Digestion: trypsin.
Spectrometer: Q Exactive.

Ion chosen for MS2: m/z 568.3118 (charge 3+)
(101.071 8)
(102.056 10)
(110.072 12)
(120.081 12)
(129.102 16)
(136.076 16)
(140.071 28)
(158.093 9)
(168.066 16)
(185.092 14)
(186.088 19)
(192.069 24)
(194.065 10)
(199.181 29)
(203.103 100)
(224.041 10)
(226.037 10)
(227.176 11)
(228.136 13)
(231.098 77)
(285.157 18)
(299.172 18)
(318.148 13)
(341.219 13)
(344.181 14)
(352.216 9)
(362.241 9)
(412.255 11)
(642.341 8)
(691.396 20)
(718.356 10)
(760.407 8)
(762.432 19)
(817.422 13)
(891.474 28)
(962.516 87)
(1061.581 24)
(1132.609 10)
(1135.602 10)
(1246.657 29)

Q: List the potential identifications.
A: TELINAVAEASELSKK (prob. 99%)

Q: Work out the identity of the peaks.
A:
362.241 → y3
691.396 → y6
762.432 → y7
891.474 → y8
962.516 → y9
1061.581 → y10
1132.609 → y11
1246.657 → y12
231.098 → b2
344.181 → b3
642.341 → b6
129.102 → y1-H2O
203.103 → a2
158.093 → int NA-CO
186.088 → int NA
199.181 → int LI-CO
227.176 → int LI
228.136 → int IN
285.157 → int NAV
299.172 → int INA
341.219 → int LIN
412.255 → int LINA
102.056 → imm E

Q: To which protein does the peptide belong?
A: DNA-binding protein HU 1 (hbs, P08821), residues 4 to 19.

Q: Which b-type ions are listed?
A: b2, b3 and b6.

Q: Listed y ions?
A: y3, y6, y7, y8, y9, y10, y11 and y12.

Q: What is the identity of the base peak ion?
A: The ion observed at m/z 203.103 is a2. It represents the first 2 residues (TE), charge 1+, minus CO.